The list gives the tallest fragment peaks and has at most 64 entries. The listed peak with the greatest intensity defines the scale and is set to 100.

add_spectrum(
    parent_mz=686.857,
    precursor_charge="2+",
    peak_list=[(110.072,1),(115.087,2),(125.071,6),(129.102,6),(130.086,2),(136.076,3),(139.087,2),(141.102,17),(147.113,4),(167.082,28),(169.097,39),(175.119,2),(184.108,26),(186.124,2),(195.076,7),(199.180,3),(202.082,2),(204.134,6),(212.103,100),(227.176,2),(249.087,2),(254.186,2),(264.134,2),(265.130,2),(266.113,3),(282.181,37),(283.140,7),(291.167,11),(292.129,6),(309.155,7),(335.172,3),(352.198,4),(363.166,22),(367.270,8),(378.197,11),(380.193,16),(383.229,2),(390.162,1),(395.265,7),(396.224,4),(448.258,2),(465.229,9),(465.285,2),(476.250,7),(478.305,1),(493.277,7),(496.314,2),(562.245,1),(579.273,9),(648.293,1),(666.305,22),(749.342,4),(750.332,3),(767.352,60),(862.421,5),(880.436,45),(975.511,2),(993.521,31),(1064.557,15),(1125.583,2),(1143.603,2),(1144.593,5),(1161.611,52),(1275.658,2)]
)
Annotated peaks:
y1 147.113
y2 204.134
y3 291.167
y4 378.197
y5 465.229
y6 579.273
y7 666.305
y8 767.352
y9 880.436
y10 993.521
y11 1064.557
y12 1161.611
y13 1275.658
b2 212.103
b3 309.155
b4 380.193
b5 493.277
y1-H2O 129.102
y1-NH3 130.086
y2-H2O 186.124
y6-NH3 562.245
y7-H2O 648.293
y8-H2O 749.342
y8-NH3 750.332
y9-H2O 862.421
y10-H2O 975.511
y12-H2O 1143.603
y12-NH3 1144.593
b2-NH3 195.076
b3-NH3 292.129
b4-NH3 363.166
b5-NH3 476.250
a2 184.108
a4 352.198
a5 465.285
int PA-CO 141.102
int PA 169.097
int LI-CO 199.180
int SN 202.082
int LI 227.176
int PAL 282.181
int NPA 283.140
int TSNS 390.162
int PALI 395.265
int NPAL 396.224
int PALIT 496.314
Match: PNPALITSNSSSGK (almost certain, 99%)
Monoisotopic mass: 1371.6994 Da
Intensity explained: 89%
Bond coverage: 13 of 13
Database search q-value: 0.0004
Observed mass: 1371.699 Da

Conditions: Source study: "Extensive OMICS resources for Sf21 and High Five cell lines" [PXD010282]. Species in the dataset: Spodoptera frugiperda and Trichoplusia ni. The sample was digested using trypsin. Where isotope peaks gave a fragment's charge, it was converted to its singly charged m/z.